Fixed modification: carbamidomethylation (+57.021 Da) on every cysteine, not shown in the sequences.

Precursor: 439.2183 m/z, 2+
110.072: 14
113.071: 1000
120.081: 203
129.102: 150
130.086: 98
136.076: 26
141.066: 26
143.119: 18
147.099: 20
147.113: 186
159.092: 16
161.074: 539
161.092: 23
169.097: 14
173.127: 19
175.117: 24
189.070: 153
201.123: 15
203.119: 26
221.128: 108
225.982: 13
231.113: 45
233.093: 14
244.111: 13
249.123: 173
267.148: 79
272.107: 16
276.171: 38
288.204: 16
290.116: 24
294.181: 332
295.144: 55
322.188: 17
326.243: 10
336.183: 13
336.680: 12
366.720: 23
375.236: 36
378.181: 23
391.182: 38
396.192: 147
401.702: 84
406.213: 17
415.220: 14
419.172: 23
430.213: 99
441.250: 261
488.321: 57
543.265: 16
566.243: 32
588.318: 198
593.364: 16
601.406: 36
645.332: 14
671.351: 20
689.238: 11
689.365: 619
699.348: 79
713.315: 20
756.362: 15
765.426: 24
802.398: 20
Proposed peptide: GMTFFFK
Assignment confidence: firm, 99%
Next best: none
PTMs: none | Molecular formula: C44H60N8O9S | Cleavages seen: 5 of 6 | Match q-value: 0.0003 | Order not shown by the fragments: G1-M2
Assigned peaks: 120.081 imm(F), 129.102 y1-H2O, 130.086 y1-NH3, 147.113 y1, 161.074 a2, 189.070 b2, 221.128 internal TF-CO, 231.113 internal TF-H2O, 233.093 internal MT, 249.123 internal TF, 267.148 internal FF-CO, 272.107 b3-H2O, 276.171 y2-H2O, 290.116 b3, 294.181 y2, 295.144 internal FF, 336.183 y5-H2O²⁺, 378.181 internal TFF-H2O, 396.192 internal TFF, 401.702 y6-H2O²⁺, 419.172 b4-H2O, 430.213 p-H2O²⁺, 441.250 y3, 566.243 b5-H2O, 588.318 y4, 671.351 y5-H2O, 689.365 y5, 713.315 b6-H2O, 802.398 y6-H2O

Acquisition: Material from Scophthalmus maximus was analysed. The sample: material: liver lipid droplets; time: 48 hours post-injection; treatment: PBS injection (control). Protease used: trypsin. Spectra were recorded on Q Exactive HF using HCD fragmentation.